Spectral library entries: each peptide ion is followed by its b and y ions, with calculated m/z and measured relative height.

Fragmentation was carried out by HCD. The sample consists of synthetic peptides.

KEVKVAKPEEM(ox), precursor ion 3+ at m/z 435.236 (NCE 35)
166.053 100 y1+
258.145 9 b2+
292.692 9 b5++
295.096 11 y2+
357.213 34 b3+
485.308 28 b4+
505.306 9 b9++
521.191 48 y4+
569.827 15 b10++
649.286 15 y5+
655.414 9 b6+
720.323 31 y6+
819.392 9 y7+

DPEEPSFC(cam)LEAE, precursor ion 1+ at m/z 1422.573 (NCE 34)
148.060 3 y1+
213.087 24 b2+
219.098 4 y2+
342.130 71 b3+
348.140 4 y3+
461.224 6 y4+
471.172 100 b4+
568.225 16 b5+
621.255 23 y5+
655.257 17 b6+
768.323 5 y6+
802.325 30 b7+
855.355 2 y7+
952.408 67 y8+
962.356 27 b8+
1075.440 16 b9+
1081.451 3 y9+
1204.483 9 b10+
1275.520 4 b11+

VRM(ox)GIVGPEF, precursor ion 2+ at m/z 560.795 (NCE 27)
166.086 27 y1+
256.177 4 b2+
287.163 1 b5++
295.129 2 y2+
365.207 7 b7++
392.182 35 y3+
413.734 12 b8++
449.203 37 y4+
460.234 2 b4+
478.255 16 b9++
548.271 14 y5+
573.318 43 b5+
672.386 100 b6+
718.377 1 y7+
729.408 76 b7+
865.412 1 y8+
955.503 36 b9+
1021.514 1 y9+